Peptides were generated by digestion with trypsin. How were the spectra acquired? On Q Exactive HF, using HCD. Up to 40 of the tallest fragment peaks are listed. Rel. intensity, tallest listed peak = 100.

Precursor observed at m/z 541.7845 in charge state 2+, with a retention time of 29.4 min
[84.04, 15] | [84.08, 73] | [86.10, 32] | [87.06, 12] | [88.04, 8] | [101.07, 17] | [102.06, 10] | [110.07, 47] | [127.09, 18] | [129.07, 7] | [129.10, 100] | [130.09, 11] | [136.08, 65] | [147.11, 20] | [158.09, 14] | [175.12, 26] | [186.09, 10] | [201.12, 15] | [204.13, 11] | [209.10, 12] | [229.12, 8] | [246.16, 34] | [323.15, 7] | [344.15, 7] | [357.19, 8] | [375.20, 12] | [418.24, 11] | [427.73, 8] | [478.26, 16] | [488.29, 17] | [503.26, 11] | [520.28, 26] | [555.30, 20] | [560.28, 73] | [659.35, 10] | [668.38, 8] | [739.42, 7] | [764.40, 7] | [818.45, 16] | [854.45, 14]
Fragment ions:
mz,ion
84.04,Imm-E-H2O
86.10,Imm-L/I
88.04,Imm-D
102.06,Imm-E
110.07,Imm-H
201.12,a2
229.12,b2
246.16,y2
344.15,b3
418.24,y4
427.73,y8²⁺
555.30,y5
668.38,y6
739.42,y7
854.45,y8
Interpretation: VEDALHATRA
Posterior probability: 0.99
Modifications: none
Formula: C45H75N15O16
Theoretical neutral mass: 1081.5516 Da
Precursor mass error: +2.6 ppm
Bond coverage: 6 of 9
Measured neutral mass: 1081.554 Da
Peptide ends: one end was not made by the enzyme
Residues the ladder does not order: V1-E2, A7-T8, R9-A10